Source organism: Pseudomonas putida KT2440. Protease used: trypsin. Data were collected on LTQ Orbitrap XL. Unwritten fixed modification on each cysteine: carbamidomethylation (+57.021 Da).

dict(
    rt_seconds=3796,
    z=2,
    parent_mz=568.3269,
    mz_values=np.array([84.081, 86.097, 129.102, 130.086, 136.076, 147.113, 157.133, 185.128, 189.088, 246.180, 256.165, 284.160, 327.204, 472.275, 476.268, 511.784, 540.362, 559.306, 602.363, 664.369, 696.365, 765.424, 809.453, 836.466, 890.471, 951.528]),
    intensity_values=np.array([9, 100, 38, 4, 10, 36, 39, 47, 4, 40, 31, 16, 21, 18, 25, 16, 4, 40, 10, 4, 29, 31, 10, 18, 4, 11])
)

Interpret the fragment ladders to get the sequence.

The precursor ion at m/z 568.3269 carries charge 2+, so its neutral mass is 1134.639 Da.

Here is the y series, read from the C-terminus and starting from water plus a proton (19.018):
y1 147.113: +128.095 = K
y2 246.180: +99.067 = V
y4 472.275: +226.095 = possibly E + P
y5 559.306: +87.031 = S
y6 696.365: +137.059 = H
y7 809.453: +113.088 = L/I
y9 951.528: +142.075 = maybe A + A
What remains between the final y ion and the whole peptide (MH+)? 184.12 = possibly A + L/I

The b ions, taken from the N-terminus, build up from a proton (1.007):
b2 185.128: +184.121 = possibly A + L/I
b3 256.165: +71.037 = A
b4 327.204: +71.039 = A
b 664.369: +337.165 = an open gap
b 890.471: +226.102 = possibly E + P
Subtracting water and the last b ion from MH+: 227.16 = possibly K + V

Combined: [gap 184.121]AALHS[gap 226.102]VK. These steps give only the mass of each gap. L = Leu or Ile.

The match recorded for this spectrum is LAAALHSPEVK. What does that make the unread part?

184.121 = LA (calculated 184.121)
226.102 = PE (calculated 226.095)
The whole peptide comes to 1134.640 Da, against 1134.639 measured.

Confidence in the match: firm
Peak annotations:
86.097 → Imm-L/I
185.128 → b_2+
246.180 → y_2+
559.306 → y_5+
157.133 → a_2+
129.102 → y_1-H2O+
147.113 → y_1+
256.165 → b_3+
696.365 → y_6+
476.268 → y_9++
327.204 → b_4+
472.275 → y_4+
511.784 → y_10++
951.528 → y_9+
809.453 → y_7+
84.081 → Imm-K-NH3
890.471 → b_9+
130.086 → y_1-NH3+
664.369 → b_7+